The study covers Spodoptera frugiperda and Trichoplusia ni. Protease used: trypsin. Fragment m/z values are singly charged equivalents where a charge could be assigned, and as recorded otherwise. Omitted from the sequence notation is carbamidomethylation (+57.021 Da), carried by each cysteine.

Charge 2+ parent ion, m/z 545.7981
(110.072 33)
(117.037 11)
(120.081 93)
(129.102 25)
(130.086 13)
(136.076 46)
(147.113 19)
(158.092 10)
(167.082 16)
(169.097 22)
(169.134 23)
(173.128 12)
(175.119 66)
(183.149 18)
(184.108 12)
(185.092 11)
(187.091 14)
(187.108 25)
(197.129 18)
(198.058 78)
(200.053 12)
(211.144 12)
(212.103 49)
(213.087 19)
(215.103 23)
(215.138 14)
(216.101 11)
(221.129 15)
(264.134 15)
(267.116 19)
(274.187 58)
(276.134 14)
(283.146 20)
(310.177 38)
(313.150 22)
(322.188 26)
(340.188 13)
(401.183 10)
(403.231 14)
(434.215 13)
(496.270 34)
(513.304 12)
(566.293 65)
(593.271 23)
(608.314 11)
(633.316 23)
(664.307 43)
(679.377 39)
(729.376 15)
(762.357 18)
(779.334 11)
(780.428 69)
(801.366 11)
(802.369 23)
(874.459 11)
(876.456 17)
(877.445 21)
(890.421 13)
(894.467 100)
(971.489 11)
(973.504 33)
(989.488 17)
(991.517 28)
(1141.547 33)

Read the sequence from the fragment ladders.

The precursor m/z of 545.7981 at charge 2+ translates to a neutral mass of 1089.582 Da.

We read the y series from the C-terminus, starting from water plus a proton (19.018):
y1 175.119: +156.101 = R
y2 274.187: +99.068 = V
y3 403.231: +129.044 = E
y4 566.293: +163.062 = Y
y5 679.377: +113.084 = L/I
y6 780.428: +101.051 = T
y7 894.467: +114.039 = N
y8 991.517: +97.050 = P
From the end of the y ladder to the whole peptide (MH+): 99.07 = V

Calculated mass 1089.582 Da; matched peptide VPNTLYEVR. Caveat: nothing in these steps tells L from I.

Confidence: 99%
Labelled peaks:
894.47,y(7)
780.43,y(6)
175.12,y(1)
566.29,y(4)
274.19,y(2)
136.08,immonium Y
679.38,y(5)
973.50,y(8)-H2O
991.52,y(8)
169.13,a(2)
313.15,PNT internal
877.45,y(7)-NH3
197.13,b(2)
876.46,y(7)-H2O
403.23,y(3)
158.09,y(1)-NH3